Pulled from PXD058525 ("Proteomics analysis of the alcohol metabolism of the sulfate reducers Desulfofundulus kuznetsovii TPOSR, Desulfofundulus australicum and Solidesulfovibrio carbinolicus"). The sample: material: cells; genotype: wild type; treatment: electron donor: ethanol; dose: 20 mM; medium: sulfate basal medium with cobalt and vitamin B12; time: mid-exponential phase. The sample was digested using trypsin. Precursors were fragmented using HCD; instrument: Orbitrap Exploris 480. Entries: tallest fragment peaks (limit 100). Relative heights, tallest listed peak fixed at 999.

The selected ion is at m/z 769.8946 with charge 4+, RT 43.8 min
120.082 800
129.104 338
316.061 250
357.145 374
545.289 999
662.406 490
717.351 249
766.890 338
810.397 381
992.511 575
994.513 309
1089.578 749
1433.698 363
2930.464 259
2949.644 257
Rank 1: ATLDTHQFDKIISSMGLEPGSDAFLLNR [0.60]; or none of these [0.40]
Fragment annotation:
120.082 → immonium F
357.145 → internal PGSD
545.289 → y10^2
662.406 → y5
992.511 → y9
994.513 → b18^2
1089.578 → y10